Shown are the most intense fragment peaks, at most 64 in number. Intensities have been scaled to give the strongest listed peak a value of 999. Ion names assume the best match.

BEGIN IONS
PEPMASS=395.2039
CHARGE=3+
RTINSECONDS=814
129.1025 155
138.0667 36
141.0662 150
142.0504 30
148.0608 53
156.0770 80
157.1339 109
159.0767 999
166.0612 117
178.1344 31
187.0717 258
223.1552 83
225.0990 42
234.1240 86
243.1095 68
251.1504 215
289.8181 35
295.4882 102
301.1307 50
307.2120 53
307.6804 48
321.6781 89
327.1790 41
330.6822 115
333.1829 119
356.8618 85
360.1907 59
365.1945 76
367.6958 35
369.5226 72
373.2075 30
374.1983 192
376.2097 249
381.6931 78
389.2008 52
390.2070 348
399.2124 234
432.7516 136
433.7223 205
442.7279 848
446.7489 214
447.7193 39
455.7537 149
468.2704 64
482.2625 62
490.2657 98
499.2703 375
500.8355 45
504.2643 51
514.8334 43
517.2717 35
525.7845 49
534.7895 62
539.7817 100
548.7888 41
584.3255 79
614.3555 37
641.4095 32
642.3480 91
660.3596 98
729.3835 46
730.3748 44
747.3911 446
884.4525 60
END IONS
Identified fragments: 243.1095 (y2) | 584.3255 (y5) | 747.3911 (y6) | 374.1983 (y6++) | 884.4525 (y7) | 442.7279 (y7++) | 295.4882 (y7+++) | 499.2703 (y8++) | 333.1829 (y8+++) | 534.7895 (y9++) | 356.8618 (y9+++) | 187.0717 (b2) | 539.7817 (b9++) | 225.0990 (y2-H2O) | 729.3835 (y6-H2O) | 365.1945 (y6-H2O++) | 433.7223 (y7-H2O++) | 490.2657 (y8-H2O++) | 525.7845 (y9-H2O++) | 159.0767 (a2) | 389.2008 (parent-H2O+++) | 223.1552 (internal-LH-CO) | 251.1504 (internal-LH) | 301.1307 (internal-HY)
Peptide call: DALHYRKGHS (secure)
PTMs: none
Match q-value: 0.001
Source protein: DNA replication licensing factor MCM4 (LOC113503128, A0A7E5WIZ7)
Measured neutral mass: 1182.590 Da

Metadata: Taxon: Trichoplusia ni. Sample conditions: strain: High Five cells; material: purified recombinant human UBR4/KCMF1/CALM1 complex with copurified insect proteins; extract: HisTrap affinity and size-exclusion purification. Enzymatic digestion was performed using Asp-N. How were the spectra acquired? On Orbitrap Exploris 480, using HCD.